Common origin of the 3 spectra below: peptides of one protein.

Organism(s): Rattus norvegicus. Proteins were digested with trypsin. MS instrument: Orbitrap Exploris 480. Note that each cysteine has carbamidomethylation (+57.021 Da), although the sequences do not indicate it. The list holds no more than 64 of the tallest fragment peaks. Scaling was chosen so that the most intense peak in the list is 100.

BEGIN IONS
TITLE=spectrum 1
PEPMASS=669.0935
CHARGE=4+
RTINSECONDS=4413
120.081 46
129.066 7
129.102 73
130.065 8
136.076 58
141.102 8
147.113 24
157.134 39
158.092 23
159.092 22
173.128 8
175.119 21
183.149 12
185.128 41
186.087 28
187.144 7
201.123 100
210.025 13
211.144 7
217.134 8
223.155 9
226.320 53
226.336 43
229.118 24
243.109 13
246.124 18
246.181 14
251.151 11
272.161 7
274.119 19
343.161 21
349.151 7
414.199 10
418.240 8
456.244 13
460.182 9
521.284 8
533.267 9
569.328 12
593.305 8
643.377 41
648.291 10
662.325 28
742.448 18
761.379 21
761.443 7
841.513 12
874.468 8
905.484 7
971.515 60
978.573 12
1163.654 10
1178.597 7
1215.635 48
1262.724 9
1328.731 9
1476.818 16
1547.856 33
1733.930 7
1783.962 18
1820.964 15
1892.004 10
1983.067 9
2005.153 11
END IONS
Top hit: DINAYNGAAPTEKLPFPIIDDKDR
Probability: 99%
Explained peaks: 175.12 y1 | 418.24 y3 | 533.27 y4 | 648.29 y5 | 761.38 y6 | 874.47 y7 | 971.52 y8 | 1215.64 y10 | 1328.73 y11 | 1783.96 y15 | 1983.07 y18 | 229.12 b2 | 343.16 b3 | 414.20 b4 | 158.09 y1-NH3 | 201.12 a2 | 243.11 internal-NGA | 349.15 internal-NAY | 456.24 internal-PTEK | 569.33 internal-PTEKL | 120.08 imm(F) | 136.08 imm(Y)
Likely co-fragmented peptide: IASWADVVNAHVVPGSGVVK, 3+, precursor 669.03. Ions: 147.11 y1 | 185.13 b2 | 246.18 y2 | 272.16 b3 | 643.38 y7 | 742.45 y8 | 841.51 y9 | 978.57 y10 | 1163.65 y12 | 1262.72 y13 | 1476.82 y15 | 1547.86 y16 | 1733.93 y17 | 1820.96 y18 | 1892.00 y19

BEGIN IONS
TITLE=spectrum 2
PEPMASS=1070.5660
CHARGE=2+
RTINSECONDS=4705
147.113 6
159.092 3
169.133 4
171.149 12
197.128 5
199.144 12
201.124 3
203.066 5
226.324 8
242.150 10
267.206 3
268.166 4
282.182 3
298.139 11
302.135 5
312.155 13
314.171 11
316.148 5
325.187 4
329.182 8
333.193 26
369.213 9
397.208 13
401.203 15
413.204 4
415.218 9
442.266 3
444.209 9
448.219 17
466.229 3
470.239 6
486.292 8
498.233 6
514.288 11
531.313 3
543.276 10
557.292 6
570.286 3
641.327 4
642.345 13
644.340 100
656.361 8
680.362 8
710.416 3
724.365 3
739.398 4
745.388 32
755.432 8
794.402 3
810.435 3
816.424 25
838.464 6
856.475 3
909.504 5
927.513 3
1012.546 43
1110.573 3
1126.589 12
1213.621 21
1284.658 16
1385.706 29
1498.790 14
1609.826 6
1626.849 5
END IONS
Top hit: VVDSLQLTASNPVATPVDWK
Probability: 99%
Explained peaks: 147.11 y1 | 333.19 y2 | 448.22 y3 | 644.34 y5 | 745.39 y6 | 816.42 y7 | 1012.55 y9 | 1126.59 y10 | 1213.62 y11 | 1284.66 y12 | 1385.71 y13 | 1498.79 y14 | 1626.85 y15 | 199.14 b2 | 314.17 b3 | 401.20 b4 | 514.29 b5 | 642.35 b6 | 755.43 b7 | 856.48 b8 | 927.51 b9 | 1609.83 y15-NH3 | 838.46 b8-H2O | 909.50 b9-H2O | 1110.57 b11-H2O | 171.15 a2 | 486.29 a5 | 169.13 internal-PV-CO | 197.13 internal-PV | 201.12 internal-SL | 203.07 internal-DS | 242.15 internal-LQ | 268.17 internal-PVA | 298.14 internal-DSL-H2O | 302.14 internal-VDS | 312.16 internal-PVD | 316.15 internal-DSL | 329.18 internal-SLQ | 369.21 internal-PVAT | 413.20 internal-TPVD | 415.22 internal-VDSL | 442.27 internal-SLQL | 444.21 internal-DSLQ | 498.23 internal-PVDW | 159.09 imm(W)

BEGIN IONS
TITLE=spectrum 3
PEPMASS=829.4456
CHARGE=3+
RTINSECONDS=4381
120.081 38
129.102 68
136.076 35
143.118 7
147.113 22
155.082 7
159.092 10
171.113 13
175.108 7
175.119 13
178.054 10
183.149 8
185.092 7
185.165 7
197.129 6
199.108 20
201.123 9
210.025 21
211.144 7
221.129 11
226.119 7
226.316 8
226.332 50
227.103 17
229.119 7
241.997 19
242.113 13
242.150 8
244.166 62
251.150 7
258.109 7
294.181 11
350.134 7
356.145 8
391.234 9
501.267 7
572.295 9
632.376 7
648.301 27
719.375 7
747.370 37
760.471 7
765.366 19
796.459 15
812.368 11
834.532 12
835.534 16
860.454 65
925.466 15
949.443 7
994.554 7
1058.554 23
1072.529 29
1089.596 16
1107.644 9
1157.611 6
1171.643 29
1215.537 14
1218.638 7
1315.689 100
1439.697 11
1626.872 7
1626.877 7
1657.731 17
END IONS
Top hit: KGESVM[Oxidation]VLPTLPEEEAKQLFPK
Probability: 99%
Explained peaks: 147.11 y1 | 244.17 y2 | 391.23 y3 | 632.38 y5 | 760.47 y6 | 1089.60 y9 | 1218.64 y10 | 1315.69 y11 | 1626.87 y14 | 501.27 b5 | 648.30 b6 | 747.37 b7 | 860.45 b8 | 1058.55 b10 | 1171.64 b11 | 129.10 y1-H2O | 796.46 b8-CH4SO | 994.55 b10-CH4SO | 1107.64 b11-CH4SO | 719.38 a7 | 171.11 internal-PT-CO | 183.15 internal-LP-CO | 199.11 internal-PT | 211.14 internal-LP | 227.10 internal-PE | 242.15 internal-QL | 356.15 internal-PEE | 120.08 imm(F)

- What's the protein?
  Peroxiredoxin-6 (Prdx6, O35244).

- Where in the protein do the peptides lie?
  DINAYNGAAPTEKLPFPIIDDKDR (85-108), VVDSLQLTASNPVATPVDWK (163-182), KGESVMVLPTLPEEEAKQLFPK (183-204).

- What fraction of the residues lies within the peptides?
  Of 224 residues, they cover 66 (29%).